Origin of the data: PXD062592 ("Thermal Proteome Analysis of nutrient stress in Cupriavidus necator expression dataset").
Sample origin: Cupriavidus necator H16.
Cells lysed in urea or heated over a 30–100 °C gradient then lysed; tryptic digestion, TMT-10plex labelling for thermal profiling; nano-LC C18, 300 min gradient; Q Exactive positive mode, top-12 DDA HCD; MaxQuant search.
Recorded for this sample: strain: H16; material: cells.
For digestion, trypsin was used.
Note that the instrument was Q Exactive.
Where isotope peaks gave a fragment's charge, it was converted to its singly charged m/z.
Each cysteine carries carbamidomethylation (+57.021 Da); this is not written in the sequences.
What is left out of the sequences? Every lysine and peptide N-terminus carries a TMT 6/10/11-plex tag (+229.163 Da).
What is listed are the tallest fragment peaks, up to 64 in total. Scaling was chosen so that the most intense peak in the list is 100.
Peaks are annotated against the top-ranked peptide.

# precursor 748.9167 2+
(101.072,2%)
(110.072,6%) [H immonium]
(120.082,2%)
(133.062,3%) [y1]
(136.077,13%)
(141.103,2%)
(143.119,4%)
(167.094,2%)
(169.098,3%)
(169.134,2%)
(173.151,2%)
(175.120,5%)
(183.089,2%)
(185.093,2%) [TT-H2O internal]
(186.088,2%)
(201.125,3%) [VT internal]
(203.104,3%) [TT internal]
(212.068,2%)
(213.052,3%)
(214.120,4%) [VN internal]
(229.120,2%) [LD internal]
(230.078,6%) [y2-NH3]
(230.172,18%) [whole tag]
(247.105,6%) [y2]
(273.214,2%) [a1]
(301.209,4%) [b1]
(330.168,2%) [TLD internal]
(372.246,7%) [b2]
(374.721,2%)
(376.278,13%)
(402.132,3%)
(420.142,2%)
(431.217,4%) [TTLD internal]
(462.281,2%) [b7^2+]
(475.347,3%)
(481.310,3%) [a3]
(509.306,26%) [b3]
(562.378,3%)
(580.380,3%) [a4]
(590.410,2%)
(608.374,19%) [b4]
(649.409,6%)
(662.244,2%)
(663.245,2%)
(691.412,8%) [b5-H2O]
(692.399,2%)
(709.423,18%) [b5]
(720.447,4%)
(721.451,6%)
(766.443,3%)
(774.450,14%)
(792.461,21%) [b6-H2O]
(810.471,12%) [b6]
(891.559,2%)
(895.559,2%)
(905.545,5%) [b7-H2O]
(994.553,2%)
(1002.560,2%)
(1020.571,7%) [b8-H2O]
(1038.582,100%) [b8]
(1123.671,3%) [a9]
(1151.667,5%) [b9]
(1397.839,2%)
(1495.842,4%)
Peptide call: AAHVTTLDIVNN, very high
PTMs: only the fixed ones
Mass error: -0.6 ppm
Matched intensity: 70%
Backbone bonds with an ion: 11 of 11
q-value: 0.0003
Protein match: Aerobic-type carbon monoxide dehydrogenase homolog, large subunit (coxL1, Q0KEI3)
Location: 186-197
Protein's organism: Cupriavidus necator
Neutral mass: 1495.819 Da
Cleavage: one end was not made by the enzyme